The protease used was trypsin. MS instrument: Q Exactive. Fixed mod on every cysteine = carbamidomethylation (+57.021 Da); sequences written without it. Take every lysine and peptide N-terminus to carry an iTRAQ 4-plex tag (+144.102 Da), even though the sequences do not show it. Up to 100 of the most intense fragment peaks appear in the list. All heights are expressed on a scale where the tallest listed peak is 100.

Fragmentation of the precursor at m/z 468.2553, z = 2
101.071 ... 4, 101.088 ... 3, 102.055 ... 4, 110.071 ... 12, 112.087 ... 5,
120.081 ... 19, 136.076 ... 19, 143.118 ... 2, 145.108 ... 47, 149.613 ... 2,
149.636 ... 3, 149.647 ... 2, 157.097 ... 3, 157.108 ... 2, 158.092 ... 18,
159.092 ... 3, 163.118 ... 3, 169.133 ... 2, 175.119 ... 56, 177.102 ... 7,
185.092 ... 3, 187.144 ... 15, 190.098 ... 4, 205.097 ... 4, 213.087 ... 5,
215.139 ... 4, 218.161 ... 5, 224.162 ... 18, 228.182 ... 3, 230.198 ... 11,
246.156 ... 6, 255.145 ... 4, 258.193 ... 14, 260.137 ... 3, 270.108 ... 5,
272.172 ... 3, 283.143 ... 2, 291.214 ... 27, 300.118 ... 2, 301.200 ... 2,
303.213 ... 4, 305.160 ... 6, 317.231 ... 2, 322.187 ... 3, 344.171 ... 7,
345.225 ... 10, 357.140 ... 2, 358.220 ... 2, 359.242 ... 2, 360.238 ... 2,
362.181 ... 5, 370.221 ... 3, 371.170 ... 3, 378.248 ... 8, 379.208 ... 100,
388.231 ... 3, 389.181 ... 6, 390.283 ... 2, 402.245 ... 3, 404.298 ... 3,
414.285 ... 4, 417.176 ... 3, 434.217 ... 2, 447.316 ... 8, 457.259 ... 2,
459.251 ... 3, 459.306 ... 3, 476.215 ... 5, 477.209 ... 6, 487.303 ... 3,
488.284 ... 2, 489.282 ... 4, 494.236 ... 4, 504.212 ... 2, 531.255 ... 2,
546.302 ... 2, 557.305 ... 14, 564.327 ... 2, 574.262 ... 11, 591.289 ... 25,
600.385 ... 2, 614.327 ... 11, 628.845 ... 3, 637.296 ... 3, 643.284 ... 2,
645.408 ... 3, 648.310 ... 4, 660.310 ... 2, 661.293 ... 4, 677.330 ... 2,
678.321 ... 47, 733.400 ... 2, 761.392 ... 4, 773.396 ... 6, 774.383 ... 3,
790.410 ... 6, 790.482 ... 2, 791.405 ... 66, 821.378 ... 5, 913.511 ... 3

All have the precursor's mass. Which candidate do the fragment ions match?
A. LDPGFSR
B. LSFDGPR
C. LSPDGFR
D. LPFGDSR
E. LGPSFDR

C
b and y ions that find a matching peak: 4 for A, 7 for B, 11 for C, 4 for D and 4 for E.

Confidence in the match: confident
Fragment annotation: y(1) = 175.12, y(2) = 322.19, y(3) = 379.21, y(4) = 494.24, y(5) = 591.29, y(6) = 678.32, b(1) = 258.19, b(2) = 345.23, b(4) = 557.31, b(5) = 614.33, b(6) = 761.39, y(1)-18 = 157.11, y(1)-17 = 158.09, y(2)-17 = 305.16, y(3)-17 = 362.18, y(4)-17 = 477.21, y(5)-17 = 574.26, y(6)-18 = 660.31, y(6)-17 = 661.29, a(1) = 230.20, a(2) = 317.23, a(3) = 414.29, a(6) = 733.40, parent-18^2+ = 459.25, int(SP-28) = 157.10, int(GF-28) = 177.10, int(SP) = 185.09, int(GF) = 205.10, int(PD) = 213.09, int(PDG) = 270.11, int(SPD) = 300.12, int(SPDG) = 357.14, int(PDGF) = 417.18, R-17 immonium = 112.09, F immonium = 120.08, cleaved tag = 145.11